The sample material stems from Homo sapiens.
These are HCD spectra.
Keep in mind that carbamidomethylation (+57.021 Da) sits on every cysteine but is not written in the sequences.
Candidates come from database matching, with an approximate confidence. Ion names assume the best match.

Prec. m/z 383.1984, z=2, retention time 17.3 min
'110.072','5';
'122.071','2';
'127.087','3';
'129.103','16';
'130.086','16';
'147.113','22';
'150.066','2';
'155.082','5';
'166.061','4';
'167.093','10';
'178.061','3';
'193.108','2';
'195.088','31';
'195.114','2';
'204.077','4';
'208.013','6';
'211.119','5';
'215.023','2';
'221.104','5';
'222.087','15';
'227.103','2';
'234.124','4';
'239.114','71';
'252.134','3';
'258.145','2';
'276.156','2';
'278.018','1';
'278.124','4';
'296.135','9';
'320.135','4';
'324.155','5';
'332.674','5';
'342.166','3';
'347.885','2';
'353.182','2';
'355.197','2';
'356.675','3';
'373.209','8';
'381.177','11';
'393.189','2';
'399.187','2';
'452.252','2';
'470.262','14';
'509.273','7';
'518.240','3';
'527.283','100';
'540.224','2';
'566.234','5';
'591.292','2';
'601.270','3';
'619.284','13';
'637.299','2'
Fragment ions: 147.113 = y1 +K | 276.156 = y2 +E | 373.209 = y3 +P | 470.262 = y4 +P | 527.283 = y5 +G | 332.674 = y6²⁺ +H | 239.114 = b2 +TH | 296.135 = b3 +G | 393.189 = b4 +P | 619.284 = b6 +PE | 129.103 = y1-H2O | 130.086 = y1-NH3 | 258.145 = y2-H2O | 355.197 = y3-H2O | 452.252 = y4-H2O | 509.273 = y5-H2O | 221.104 = b2-H2O | 278.124 = b3-H2O | 601.270 = b6-H2O | 211.119 = a2 | 591.292 = a6 | 127.087 = internal GP-CO | 155.082 = internal GP | 167.093 = internal HG-CO | 195.088 = internal HG | 195.114 = internal PP | 227.103 = internal PE | 252.134 = internal GPP | 324.155 = internal PPE | 381.177 = internal GPPE | 110.072 = Imm-H
ID: THGPPEK, 99%
Molecular formula: C33H52N10O11
Calculated mass: 764.3817 Da
Cleavages seen: 6 of 6
Protein match: Very long-chain specific acyl-CoA dehydrogenase, mitochondrial (ACADVL, P49748)
Residues: 292-298
Protein's organism: Homo sapiens
Observed mass: 764.382 Da
Order taken from the database: none